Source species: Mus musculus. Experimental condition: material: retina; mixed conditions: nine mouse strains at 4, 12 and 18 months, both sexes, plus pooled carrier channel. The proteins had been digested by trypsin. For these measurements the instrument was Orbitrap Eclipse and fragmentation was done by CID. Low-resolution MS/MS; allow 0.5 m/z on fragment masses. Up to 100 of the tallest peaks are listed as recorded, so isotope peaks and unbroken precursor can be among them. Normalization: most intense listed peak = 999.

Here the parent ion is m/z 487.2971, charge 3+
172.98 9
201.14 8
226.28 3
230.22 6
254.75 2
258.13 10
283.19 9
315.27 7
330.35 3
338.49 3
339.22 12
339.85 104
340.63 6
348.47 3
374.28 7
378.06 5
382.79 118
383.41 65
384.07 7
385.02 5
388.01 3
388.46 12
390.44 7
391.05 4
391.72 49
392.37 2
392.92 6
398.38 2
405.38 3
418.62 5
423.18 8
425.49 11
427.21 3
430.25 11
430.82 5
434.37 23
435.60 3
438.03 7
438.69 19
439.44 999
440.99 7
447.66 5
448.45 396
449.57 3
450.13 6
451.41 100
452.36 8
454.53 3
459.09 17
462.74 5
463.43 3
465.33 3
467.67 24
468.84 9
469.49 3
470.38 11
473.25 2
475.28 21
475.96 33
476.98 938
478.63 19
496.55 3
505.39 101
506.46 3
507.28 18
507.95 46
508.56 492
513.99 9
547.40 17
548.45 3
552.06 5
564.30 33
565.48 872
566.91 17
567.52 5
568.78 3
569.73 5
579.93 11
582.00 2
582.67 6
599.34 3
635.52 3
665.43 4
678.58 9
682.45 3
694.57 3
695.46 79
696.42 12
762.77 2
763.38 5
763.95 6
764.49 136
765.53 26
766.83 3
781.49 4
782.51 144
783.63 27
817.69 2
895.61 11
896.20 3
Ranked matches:
- [TMTpro]-YGGISIGGK[TMTpro] (high, 99%)
Elemental formula: C54[13C]14H112N12[15N]4O18
Precursor mass error: +0.2 ppm
Share of listed intensity explained: 87%
Organism: Mus musculus
Measured neutral mass: 1458.869 Da
Interpreted peaks:
- 451.41: y1
- 508.56: y2
- 565.48: y3
- 339.85: y4^2+
- 695.46: b4
- 782.51: b5
- 391.72: b5^2+
- 448.45: b6^2+
- 476.98: b7^2+
- 505.39: b8^2+
- 434.37: y1-17
- 564.30: b3-18
- 764.49: b5-18
- 382.79: b5-18^2+
- 439.44: b6-18^2+
- 452.36: y1 isotope
- 696.42: b4 isotope
- 783.63: b5 isotope